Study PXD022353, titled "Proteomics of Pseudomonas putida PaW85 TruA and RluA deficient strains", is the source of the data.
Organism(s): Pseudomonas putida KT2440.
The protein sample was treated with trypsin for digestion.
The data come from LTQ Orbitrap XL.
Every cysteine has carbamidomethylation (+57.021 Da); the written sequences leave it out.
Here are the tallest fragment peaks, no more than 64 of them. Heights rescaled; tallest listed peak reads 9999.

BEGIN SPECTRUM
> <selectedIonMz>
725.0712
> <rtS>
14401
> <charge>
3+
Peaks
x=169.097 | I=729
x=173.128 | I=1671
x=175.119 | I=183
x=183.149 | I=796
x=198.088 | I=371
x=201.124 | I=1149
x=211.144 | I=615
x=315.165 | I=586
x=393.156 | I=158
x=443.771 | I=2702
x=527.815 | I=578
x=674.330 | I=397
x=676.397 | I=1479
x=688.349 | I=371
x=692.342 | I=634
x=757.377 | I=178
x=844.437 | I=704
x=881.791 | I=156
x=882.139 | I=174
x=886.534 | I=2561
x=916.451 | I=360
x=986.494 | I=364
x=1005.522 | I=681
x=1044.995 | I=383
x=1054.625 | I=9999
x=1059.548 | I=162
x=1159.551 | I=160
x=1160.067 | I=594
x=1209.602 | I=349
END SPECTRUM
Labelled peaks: y1 +R 175.119; y6 676.397; y8 +PL 886.534; y8²⁺ 443.771; y10 +PA 1054.625; y10²⁺ 527.815; b2 +TV 201.124; b3 +N 315.165; b6 +MFV 692.342; b6-H2O 674.330; b8-H2O 844.437; b9-NH3 916.451; a2 173.128; int. PA 169.097; int. PL-CO 183.149; int. PL 211.144; int. NMF 393.156
Rank 1: TVNMFVLGASVPAPLSITISR
Confidence: probable
Modifications: none
Formula: C98H165N25O28S
Calculated mass: 2172.1977 Da
Precursor mass error: -2.7 ppm
Intensity explained: 87%
Bonds covered: 7 of 20
Protein's organism: Pseudomonas putida
Measured neutral mass: 2172.192 Da